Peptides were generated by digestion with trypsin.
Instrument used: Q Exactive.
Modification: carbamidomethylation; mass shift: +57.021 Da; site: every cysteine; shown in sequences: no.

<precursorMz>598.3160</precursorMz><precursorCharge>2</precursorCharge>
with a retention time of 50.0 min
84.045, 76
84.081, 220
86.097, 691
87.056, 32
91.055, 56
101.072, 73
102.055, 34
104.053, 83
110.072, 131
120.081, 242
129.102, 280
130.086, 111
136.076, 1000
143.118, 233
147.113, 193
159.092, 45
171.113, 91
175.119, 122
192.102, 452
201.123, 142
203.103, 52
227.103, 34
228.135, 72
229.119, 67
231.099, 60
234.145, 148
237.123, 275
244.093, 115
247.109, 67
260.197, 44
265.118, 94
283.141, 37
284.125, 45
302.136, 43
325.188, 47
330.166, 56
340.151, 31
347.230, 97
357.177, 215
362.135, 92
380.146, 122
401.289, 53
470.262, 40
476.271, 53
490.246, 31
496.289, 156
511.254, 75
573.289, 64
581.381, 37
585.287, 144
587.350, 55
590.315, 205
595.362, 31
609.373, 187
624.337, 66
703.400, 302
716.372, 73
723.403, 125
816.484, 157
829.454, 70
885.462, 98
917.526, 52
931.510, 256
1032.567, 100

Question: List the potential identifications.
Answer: YTDIINEISK
How sure: confident, 99%

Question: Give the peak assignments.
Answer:
147.11,y1
234.15,y2
347.23,y3
476.27,y4
590.32,y5
703.40,y6
816.48,y7
931.51,y8
1032.57,y9
265.12,b2
380.15,b3
129.10,y1-H2O
130.09,y1-NH3
573.29,y5-NH3
247.11,b2-H2O
362.14,b3-H2O
237.12,a2
201.12,internal IS
228.14,internal IN
229.12,internal DI
244.09,internal NE
330.17,internal TDI
357.18,internal INE
470.26,internal IINE
84.05,imm(E-H2O)
84.08,imm(K-NH3)
86.10,imm(L/I)
87.06,imm(N)
102.06,imm(E)
136.08,imm(Y)
Probable second peptide in the scan: RLPELPEGANQADILR, charge 3, m/z 598.00; its peaks: y1 175.12, y3 401.29, b4 496.29, y5 587.35, b5 609.37, y7 829.45